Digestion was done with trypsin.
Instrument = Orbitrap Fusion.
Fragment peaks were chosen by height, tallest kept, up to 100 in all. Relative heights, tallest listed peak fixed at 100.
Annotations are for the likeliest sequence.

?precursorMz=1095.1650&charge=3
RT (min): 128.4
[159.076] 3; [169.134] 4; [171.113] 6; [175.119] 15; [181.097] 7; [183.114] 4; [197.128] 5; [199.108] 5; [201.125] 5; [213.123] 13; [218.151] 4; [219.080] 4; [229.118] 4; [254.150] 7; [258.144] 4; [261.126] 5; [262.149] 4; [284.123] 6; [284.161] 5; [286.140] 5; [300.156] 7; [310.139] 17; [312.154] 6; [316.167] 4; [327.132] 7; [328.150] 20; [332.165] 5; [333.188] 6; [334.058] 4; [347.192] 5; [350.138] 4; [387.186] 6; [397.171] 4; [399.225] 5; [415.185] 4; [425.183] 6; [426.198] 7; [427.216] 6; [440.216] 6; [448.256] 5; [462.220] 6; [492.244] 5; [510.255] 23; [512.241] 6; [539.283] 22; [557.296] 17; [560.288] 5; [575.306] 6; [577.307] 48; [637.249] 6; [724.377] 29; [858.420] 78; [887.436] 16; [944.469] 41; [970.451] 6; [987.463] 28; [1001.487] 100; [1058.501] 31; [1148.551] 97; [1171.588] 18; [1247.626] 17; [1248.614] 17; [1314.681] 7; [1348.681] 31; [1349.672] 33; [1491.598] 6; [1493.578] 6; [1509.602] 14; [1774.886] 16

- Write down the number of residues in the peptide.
  Its length is 31 residues.

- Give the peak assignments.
  175.119 (y1), 262.149 (y2), 333.188 (y3), 577.307 (y5), 724.377 (y6), 887.436 (y7), 944.469 (y8), 1001.487 (y9), 1148.551 (y10), 1247.626 (y11), 1348.681 (y12), 1774.886 (y16), 159.076 (b2), 387.186 (b4), 557.296 (b6), 1509.602 (b15), 316.167 (y3-NH3), 560.288 (y5-NH3), 492.244 (y9-H2O++), 254.150 (b3-H2O), 440.216 (b5-H2O), 539.283 (b6-H2O), 1491.598 (b15-H2O), 171.113 (int. AV), 181.097 (int. PT-H2O), 183.114 (int. VT-H2O), 199.108 (int. PT), 201.125 (int. VT), 219.080 (int. M[+15.9949]A), 229.118 (int. ID), 286.140 (int. DAV), 300.156 (int. IDA), 310.139 (int. PTE-H2O), 328.150 (int. PTE), 399.225 (int. IDAV), 415.185 (int. SPTE), 425.183 (int. FGGY), 427.216 (int. PTEV)

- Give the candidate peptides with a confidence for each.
  GTIDAVQSDDDSM[+15.9949]ASPTEVTVFGGYFPFASR 99%
Probably mixed in: FATSDDMPVSAVMTTNDLAM[+15.9949]LAEPADLDEAK (3+, m/z 1095.83): 218.151 (y2), 347.192 (y3), 462.220 (y4), 575.306 (y5), 637.249 (b6), 858.420 (y8), 987.463 (y9), 1058.501 (y10), 1171.588 (y11)